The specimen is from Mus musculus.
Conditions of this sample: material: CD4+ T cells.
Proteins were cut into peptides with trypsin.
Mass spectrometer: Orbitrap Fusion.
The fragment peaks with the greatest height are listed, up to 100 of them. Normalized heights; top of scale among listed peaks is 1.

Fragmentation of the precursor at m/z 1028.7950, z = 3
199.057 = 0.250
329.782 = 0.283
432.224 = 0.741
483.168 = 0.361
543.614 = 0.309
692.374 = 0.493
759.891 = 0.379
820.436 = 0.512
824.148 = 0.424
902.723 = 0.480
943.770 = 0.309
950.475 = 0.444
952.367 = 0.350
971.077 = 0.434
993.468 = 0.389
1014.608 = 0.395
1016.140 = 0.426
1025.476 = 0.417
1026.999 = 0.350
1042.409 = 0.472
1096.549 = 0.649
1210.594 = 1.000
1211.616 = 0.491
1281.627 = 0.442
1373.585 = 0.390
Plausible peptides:
1. FTLDC[+58.0055]THPVEDGIMDAANFEQFLQER 0.90
Modified residues: carboxymethylation on C5 | Monoisotopic mass: 3083.3641 Da | Share of listed intensity explained: 38% | Bonds covered: 7 of 25 | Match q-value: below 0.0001 | Taxon: Mus musculus | Precursor neutral mass: 3083.363 Da | Order not shown by the fragments: F1-G12, I13-A16, F19-E20, F22-L23, Q24-R26
Fragment annotation: 1210.594 is y_9, 432.224 is y_3, 1096.549 is y_8, 820.436 is y_6, 692.374 is y_5, 1281.627 is y_10, 1373.585 is b_12